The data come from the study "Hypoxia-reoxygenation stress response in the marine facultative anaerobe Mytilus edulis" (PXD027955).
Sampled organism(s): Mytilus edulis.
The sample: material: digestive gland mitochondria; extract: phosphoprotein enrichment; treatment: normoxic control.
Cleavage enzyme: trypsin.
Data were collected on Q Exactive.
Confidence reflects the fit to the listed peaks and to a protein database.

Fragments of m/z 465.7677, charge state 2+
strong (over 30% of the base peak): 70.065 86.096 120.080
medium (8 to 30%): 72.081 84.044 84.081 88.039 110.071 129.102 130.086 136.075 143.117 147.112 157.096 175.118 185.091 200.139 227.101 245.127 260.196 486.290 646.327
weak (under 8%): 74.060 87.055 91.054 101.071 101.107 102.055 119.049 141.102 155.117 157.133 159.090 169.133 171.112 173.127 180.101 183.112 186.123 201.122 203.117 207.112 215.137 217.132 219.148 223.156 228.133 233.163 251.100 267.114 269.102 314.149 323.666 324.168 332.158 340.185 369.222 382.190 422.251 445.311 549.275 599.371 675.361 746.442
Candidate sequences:
- SPFIPEIK (99%)
Molecular formula: C45H71N9O12 | Theoretical neutral mass: 929.5222 Da | Mass error: -1.5 ppm | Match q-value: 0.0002 | From protein: cGMP-dependent protein kinase (MEDL_14215, A0A8S3QXK2) | Protein positions: 415-422 | Measured neutral mass: 929.521 Da
Peak identities: 147.112 [y1], 260.196 [y2], 486.290 [y4], 599.371 [y5], 746.442 [y6], 422.251 [y7^2+], 185.091 [b2], 332.158 [b3], 129.102 [y1-H2O], 130.086 [y1-NH3], 314.149 [b3-H2O], 157.096 [a2], 217.132 [internal PF-CO], 227.101 [internal PE], 245.127 [internal PF], 340.185 [internal IPE], 70.065 [immonium P], 84.044 [immonium E-H2O], 84.081 [immonium K-NH3], 86.096 [immonium L/I], 101.107 [immonium K], 102.055 [immonium E], 120.080 [immonium F]